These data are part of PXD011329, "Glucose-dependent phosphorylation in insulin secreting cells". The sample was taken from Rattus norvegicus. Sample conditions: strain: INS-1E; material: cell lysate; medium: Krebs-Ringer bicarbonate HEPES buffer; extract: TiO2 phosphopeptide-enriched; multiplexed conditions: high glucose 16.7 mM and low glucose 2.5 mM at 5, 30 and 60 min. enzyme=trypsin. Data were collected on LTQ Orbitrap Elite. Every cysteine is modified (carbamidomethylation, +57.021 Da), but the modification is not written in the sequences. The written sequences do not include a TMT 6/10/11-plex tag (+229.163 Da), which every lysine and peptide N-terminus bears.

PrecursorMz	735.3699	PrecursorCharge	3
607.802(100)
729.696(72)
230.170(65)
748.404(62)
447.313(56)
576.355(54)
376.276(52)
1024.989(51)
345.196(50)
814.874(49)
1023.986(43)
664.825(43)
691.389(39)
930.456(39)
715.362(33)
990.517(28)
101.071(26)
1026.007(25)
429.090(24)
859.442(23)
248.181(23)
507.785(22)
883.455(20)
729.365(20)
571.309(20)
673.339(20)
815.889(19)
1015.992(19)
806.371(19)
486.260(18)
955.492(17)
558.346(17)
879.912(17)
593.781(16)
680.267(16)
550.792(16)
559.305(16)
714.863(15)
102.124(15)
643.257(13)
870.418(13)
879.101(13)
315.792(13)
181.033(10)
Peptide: DSRPSQAAGDNQGDEAK (very strong, 99%)
Molecular formula: C83[13C]8H148N26[15N]2O35; Monoisotopic mass: 2203.0871 Da; Error: +0.4 ppm; Intensity explained: 63%; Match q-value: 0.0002
Annotated peaks: {"101.071": "Q immonium", "230.170": "whole tag", "345.196": "b1", "376.276": "y1", "447.313": "y2", "486.260": "b7++", "558.346": "y3-H2O", "571.309": "b3-NH3", "576.355": "y3", "607.802": "b10++", "664.825": "b11++", "691.389": "y4", "729.365": "p-H2O+++", "729.696": "p-NH3+++", "748.404": "y5", "806.371": "b14-NH3++", "814.874": "b14++", "859.442": "y6-NH3", "883.455": "b6-NH3", "930.456": "y16++"}